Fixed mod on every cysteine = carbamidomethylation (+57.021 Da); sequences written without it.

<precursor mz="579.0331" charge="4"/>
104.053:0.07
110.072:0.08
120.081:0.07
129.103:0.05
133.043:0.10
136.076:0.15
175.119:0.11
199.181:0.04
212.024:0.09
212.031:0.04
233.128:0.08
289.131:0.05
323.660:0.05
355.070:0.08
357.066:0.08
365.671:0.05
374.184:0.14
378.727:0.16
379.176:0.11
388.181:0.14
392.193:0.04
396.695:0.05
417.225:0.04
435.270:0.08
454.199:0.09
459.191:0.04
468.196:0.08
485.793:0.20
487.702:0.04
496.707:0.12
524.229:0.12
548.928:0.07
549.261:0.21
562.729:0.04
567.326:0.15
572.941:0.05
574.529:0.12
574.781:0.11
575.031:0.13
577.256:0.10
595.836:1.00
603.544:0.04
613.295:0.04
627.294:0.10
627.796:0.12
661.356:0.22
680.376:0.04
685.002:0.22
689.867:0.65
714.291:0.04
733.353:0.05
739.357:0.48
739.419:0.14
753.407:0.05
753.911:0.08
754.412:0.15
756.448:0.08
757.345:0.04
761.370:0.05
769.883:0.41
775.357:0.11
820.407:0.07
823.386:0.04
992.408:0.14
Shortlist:
- PYRCPTCGMGYTLPQSLRR (0.99)
Modified residues: only the fixed ones
Molecular formula: C98H157N31O28S3
Calculated monoisotopic mass: 2312.0976 Da
Precursor error: +2.4 ppm
Matched intensity: 75%
Bond coverage: 14 of 18
Protein match: Zinc finger protein 408 (ZNF408, Q9H9D4)
Location: 606-624
Species: Homo sapiens
Precursor neutral mass: 2312.103 Da
Peak labels: imm. M = 104.05, imm. C(cam) = 133.04, imm. Y = 136.08, y1 = 175.12, a2 = 233.13, b4^2+ = 289.13, y6^2+ = 378.73, b6-H2O^2+ = 379.18, b6^2+ = 388.18, b3 = 417.23, y7^2+ = 435.27, b7-H2O^2+ = 459.19, b7^2+ = 468.20, y8^2+ = 485.79, b8-H2O^2+ = 487.70, b8^2+ = 496.71, a4 = 549.26, y9^2+ = 567.33, precursor-H2O^4+ = 574.53, precursor-NH3^4+ = 574.78, precursor-NH3^4+ iso1 = 575.03, b4 = 577.26, y10^2+ = 595.84, y11^2+ = 661.36, y17^3+ = 685.00, y12^2+ = 689.87, y18^3+ = 739.36, y6-NH3 = 739.42, y6 = 756.45, b6-H2O = 757.35, y13-NH3^2+ = 761.37, y13^2+ = 769.88, b6 = 775.36, y14^2+ = 820.41, b8 = 992.41

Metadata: The origin of the sample is Homo sapiens. Experimental condition: strain: U2OS; material: cells; method: Q Exactive HF; fraction: F6. The protease used was trypsin. Fragment ions were generated by HCD.